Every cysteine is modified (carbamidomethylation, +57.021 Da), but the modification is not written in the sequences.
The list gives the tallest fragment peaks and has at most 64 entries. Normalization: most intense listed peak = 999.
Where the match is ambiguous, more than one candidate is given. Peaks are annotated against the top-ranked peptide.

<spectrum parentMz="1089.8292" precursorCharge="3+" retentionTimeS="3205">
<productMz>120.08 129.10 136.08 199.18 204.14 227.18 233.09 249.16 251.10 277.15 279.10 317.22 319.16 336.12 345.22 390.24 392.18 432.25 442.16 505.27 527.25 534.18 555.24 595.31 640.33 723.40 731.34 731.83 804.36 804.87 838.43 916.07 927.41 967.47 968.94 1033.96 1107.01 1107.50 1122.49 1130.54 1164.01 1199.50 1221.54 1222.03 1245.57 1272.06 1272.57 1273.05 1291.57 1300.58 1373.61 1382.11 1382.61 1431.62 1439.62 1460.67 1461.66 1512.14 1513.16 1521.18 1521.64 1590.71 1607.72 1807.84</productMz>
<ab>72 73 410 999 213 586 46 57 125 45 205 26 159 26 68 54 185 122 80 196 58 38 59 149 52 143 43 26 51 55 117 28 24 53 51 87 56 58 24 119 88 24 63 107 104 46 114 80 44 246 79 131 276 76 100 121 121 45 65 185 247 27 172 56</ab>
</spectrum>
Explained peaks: Imm-F at 120.08 | y1-18 at 129.10 | Imm-Y at 136.08 | a2 at 199.18 | y2 at 204.14 | b2 at 227.18 | internal-IY-28 at 249.16 | internal-YD-28 at 251.10 | internal-IY at 277.15 | internal-YD at 279.10 | y3 at 319.16 | internal-DYG at 336.12 | b3 at 390.24 | internal-IYD at 392.18 | y4 at 432.25 | internal-YDY at 442.16 | b4 at 505.27 | internal-IYDY at 555.24 | y5 at 595.31 | y6 at 723.40 | y13^2 at 804.36 | y13^2+i at 804.87 | y7 at 838.43 | y8 at 967.47 | y16^2 at 968.94 | y18^2 at 1107.01 | y9 at 1130.54 | y19^2 at 1164.01 | y20^2 at 1221.54 | y20^2+i at 1222.03 | y10 at 1245.57 | y21^2 at 1272.06 | y21^2+i at 1272.57 | y22-18^2 at 1291.57 | y22^2 at 1300.58 | y11 at 1373.61 | y23^2 at 1382.11 | y23^2+i at 1382.61 | y24^2 at 1439.62 | y12 at 1460.67 | y25-18^2 at 1512.14 | y13-17 at 1590.71 | y13 at 1607.72 | b15 at 1807.84
Peptide: IIYDYGTDNFEESIFSQDYEDKYLDGK
Est. probability: 99%
Mods: none; Calculated monoisotopic mass: 3266.4456 Da; Precursor mass error: +6.2 ppm; Matched intensity: 82%; Source protein: Mimecan (OGN, P20774); Position in protein: 29-55; Species: Homo sapiens; Measured neutral mass: 3266.466 Da; Order not fixed by the main ion series: F10-E11, E12-I14, G26-K27

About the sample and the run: Species sampled: Homo sapiens. Proteins were proteolysed with trypsin. MS/MS fragmentation: HCD.